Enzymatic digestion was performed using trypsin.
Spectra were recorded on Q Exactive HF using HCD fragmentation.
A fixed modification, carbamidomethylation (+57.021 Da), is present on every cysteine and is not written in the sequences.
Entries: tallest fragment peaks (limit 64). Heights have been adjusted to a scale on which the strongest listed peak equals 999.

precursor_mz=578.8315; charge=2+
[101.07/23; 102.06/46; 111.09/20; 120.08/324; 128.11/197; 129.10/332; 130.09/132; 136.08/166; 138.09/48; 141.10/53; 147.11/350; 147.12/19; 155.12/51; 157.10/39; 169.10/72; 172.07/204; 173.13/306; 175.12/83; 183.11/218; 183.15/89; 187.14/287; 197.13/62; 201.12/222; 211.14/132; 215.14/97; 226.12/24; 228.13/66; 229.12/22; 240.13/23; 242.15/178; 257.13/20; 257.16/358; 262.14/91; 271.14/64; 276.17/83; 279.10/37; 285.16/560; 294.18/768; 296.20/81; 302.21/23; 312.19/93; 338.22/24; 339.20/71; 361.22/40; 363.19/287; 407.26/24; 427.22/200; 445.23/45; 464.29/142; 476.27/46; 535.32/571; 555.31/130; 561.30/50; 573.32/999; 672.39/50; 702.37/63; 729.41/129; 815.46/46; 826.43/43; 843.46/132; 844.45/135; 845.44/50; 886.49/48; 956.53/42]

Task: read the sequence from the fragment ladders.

The precursor ion at m/z 578.8315 carries charge 2+, so its neutral mass is 1155.648 Da.

From a start of water plus a proton (19.018), the y ions read from the C-terminal end:
y1 147.11: +128.09 = K
y2 262.14: +115.03 = D
y3 363.19: +101.05 = T
y4 476.27: +113.08 = L/I
y5 573.32: +97.05 = P
y6 672.39: +99.07 = V
y7 729.41: +57.02 = G
y8 843.46: +114.05 = N
y9 956.53: +113.07 = L/I
Taking the last y ion from MH+ leaves 200.13 = a gap that may be L/I + S, or T + V (this step gives no order)

The steps fix [200.13 Da]LNGVPLTDK, where a mass stands for residues that they leave open. L is written for L/I.

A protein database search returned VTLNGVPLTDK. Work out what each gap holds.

- VT: calculated 200.116, observed 200.13
Its calculated mass is 1155.650 Da, and the precursor gives 1155.648.

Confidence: confident, 99%
Peak assignments: y1-18 = 129.10 | y1-17 = 130.09 | y1 = 147.11 | a2 = 173.13 | b2-18 = 183.11 | b2 = 201.12 | y2 = 262.14 | int NGV = 271.14 | int LNG = 285.16 | int PLT-18 = 294.18 | b3-18 = 296.20 | int PLT = 312.19 | y3 = 363.19 | int PLTD = 427.22 | y4 = 476.27 | y5-18 = 555.31 | y5 = 573.32 | y6 = 672.39 | y7 = 729.41 | y8-17 = 826.43 | y8 = 843.46 | y9 = 956.53